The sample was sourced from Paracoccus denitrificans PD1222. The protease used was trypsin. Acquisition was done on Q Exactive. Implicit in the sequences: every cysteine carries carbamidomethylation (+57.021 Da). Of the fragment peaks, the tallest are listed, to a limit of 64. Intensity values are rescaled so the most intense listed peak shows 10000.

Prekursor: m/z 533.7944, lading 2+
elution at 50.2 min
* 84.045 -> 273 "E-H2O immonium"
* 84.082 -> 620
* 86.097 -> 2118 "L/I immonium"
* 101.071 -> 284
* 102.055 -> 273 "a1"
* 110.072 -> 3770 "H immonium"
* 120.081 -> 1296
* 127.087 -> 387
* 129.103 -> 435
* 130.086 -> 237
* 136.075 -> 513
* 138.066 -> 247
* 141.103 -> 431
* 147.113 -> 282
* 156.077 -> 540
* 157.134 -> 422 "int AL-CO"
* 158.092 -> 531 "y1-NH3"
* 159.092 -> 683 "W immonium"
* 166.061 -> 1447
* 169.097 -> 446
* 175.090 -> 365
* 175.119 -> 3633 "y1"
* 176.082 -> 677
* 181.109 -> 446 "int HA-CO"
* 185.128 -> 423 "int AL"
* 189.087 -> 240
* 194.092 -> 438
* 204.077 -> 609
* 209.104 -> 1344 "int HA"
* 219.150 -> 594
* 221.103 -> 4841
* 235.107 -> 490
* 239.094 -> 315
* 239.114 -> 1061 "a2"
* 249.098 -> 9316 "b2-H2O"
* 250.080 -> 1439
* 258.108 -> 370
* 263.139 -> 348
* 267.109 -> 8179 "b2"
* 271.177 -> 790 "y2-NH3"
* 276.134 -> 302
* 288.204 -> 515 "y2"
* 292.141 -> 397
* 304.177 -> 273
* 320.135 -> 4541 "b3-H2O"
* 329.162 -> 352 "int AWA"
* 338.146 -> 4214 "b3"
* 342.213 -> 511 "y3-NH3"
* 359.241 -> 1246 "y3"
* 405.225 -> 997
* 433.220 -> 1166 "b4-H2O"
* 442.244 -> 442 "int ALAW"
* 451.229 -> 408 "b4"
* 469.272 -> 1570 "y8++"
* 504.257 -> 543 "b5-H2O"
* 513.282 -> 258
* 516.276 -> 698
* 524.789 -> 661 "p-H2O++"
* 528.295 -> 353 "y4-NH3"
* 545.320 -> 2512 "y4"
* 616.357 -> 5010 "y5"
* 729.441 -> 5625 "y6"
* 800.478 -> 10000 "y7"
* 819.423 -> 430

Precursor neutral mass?
It comes to 1065.574 Da, via (m/z − 1.00728) × 2.

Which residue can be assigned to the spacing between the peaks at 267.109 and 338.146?
Here the gap is 71.037, a match for alanine (A) with its residue mass of 71.037.

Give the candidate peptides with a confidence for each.
EHALAWAIR (99%)